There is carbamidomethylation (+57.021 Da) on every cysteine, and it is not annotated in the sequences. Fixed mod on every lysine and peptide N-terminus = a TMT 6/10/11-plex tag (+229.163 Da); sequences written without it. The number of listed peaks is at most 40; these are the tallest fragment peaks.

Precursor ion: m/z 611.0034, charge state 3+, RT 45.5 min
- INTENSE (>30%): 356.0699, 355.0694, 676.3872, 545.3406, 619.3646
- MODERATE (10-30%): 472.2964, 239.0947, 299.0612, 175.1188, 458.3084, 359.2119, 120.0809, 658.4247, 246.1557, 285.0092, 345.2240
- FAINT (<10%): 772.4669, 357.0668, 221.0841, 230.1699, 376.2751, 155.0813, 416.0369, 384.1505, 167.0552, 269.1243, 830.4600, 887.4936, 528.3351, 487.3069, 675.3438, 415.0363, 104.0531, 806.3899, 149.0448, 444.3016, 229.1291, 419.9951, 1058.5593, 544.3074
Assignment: ELFGPGNDNLSLVAR (99%)
PTMs: only the fixed ones; Monoisotopic mass: 1829.9839 Da; Precursor mass error: +2.5 ppm; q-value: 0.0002; Measured neutral mass: 1829.988 Da
Ions assigned: {"y1 +R": 175.12, "y2 +A": 246.16, "y3 +V": 345.22, "y4 +L": 458.31, "y5 +S": 545.34, "y6 +L": 658.42, "y7 +N": 772.47, "y8 +D": 887.49, "y10 +GN": 1058.56, "b1 +E": 359.21, "b2 +L": 472.30, "b3 +F": 619.36, "b4 +G": 676.39, "b6 +PG": 830.46, "y2-NH3": 229.13, "a2": 444.30, "int GP": 155.08, "int PGN": 269.12, "int PGND": 384.15, "Imm-F": 120.08, "cleaved tag": 230.17}

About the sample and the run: Taxon: Oceanidesulfovibrio marinus. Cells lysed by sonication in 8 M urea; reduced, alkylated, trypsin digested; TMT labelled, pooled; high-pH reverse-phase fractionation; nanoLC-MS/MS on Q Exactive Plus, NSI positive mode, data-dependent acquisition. Sample conditions: run type: fraction series; strain: CS1; material: cells. The peptides result from digestion with trypsin. Note that the data were acquired on Q Exactive Plus with HCD fragmentation.